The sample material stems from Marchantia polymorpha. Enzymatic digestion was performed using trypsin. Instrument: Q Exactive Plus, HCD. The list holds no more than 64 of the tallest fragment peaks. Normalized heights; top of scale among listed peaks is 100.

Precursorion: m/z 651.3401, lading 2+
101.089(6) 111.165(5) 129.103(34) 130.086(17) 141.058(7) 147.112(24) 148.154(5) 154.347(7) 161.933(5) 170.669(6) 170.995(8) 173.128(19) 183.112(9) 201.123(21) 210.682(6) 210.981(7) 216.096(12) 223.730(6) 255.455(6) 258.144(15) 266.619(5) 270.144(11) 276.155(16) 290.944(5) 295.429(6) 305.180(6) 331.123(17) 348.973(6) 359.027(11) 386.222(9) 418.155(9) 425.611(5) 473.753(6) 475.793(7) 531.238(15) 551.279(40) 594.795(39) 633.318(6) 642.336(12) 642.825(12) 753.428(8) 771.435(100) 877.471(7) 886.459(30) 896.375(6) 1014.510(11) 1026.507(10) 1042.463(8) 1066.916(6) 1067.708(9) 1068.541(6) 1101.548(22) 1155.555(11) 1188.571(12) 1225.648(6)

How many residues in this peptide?
The peptide is 11 residues long.

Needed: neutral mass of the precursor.
The m/z less the proton mass (1.00728), all multiplied by 2, is 1300.666 Da.

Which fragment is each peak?
147.112: y1 +K, 276.155: y2 +E, 771.435: y6, 386.222: y6²⁺, 886.459: y7 +D, 1014.510: y8 +Q, 1101.548: y9 +S, 551.279: y9²⁺, 1188.571: y10 +S, 594.795: y10²⁺, 201.123: b2 +LS, 531.238: b5 +SQD, 1026.507: b9, 1155.555: b10 +E, 129.103: y1-H2O, 130.086: y1-NH3, 258.144: y2-H2O, 753.428: y6-H2O, 183.112: b2-H2O, 270.144: b3-H2O, 173.128: a2, 642.336: precursor-H2O²⁺, 642.825: precursor-NH3²⁺, 216.096: internal SQ, 331.123: internal SQD, 418.155: internal SSQD

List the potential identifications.
LSSQDPIREEK
Posterior probability: 0.99
Next best: none

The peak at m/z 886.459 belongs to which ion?
m/z 886.459 corresponds to y7, i.e. the last 7 residues (DPIREEK), charge 1+.

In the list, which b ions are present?
b2, b5, b9 and b10.

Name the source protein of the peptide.
Carbohydrate binding module family 25 domain-containing protein (Mp_1g26860, A0AAF6AUN7), residues 326 to 336.

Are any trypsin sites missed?
The chain stayed uncut after R8, which makes 1.